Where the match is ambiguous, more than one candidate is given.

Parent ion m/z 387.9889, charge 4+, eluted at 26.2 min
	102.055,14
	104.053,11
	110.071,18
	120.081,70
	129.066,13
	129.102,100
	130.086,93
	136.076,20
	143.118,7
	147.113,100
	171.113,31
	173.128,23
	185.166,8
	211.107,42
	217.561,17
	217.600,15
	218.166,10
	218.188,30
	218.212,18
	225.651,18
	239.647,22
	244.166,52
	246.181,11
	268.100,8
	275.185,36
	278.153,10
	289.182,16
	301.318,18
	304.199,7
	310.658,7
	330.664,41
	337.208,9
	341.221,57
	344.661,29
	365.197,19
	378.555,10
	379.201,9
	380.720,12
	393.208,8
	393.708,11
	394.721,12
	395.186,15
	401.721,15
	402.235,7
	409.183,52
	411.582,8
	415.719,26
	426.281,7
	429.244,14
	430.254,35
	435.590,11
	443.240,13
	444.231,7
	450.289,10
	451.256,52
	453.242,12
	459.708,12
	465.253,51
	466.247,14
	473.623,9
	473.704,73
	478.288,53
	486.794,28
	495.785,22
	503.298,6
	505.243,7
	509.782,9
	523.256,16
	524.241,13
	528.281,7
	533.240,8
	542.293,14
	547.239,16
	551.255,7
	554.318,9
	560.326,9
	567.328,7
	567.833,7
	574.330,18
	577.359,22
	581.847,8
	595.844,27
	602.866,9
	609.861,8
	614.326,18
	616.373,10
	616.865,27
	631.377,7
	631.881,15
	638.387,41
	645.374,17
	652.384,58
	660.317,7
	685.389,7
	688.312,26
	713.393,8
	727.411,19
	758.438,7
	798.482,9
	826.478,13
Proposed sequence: LARHVLTGREVAVK (99%)
Molecular formula: C68H121N23O18
Precursor mass error: +0.3 ppm
Cleavages seen: 7 of 13
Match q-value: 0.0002
Protein: Serine/threonine-protein kinase MARK1 (Mark1, Q8VHJ5)
Protein positions: 76-89
Species: Mus musculus
Measured neutral mass: 1547.926 Da
Residues the ladder does not order: L1-H4, T7-E10
Annotated peaks:
102.055	imm(E)
110.071	imm(H)
129.102	y1-H2O
130.086	y1-NH3
147.113	y1
239.647	b4^2+
246.181	y2
289.182	b5^2+
337.208	b6-NH3^2+
378.555	b10^3+
411.582	b11^3+
430.254	y8^2+
478.288	b4
486.794	y9^2+
560.326	b5-NH3
567.328	b10^2+
567.833	b10^2+ isotope
577.359	b5
616.865	b11^2+
652.384	b12^2+

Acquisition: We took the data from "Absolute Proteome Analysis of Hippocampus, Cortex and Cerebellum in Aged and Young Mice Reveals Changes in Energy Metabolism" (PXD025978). The sample was prepared from Mus musculus. Experimental condition: strain: C57BL/10J; extract: SDS lysate, MED FASP LysC and trypsin digest. Digestion enzyme: trypsin. Fragmentation was carried out by HCD, with Q Exactive HF as the instrument.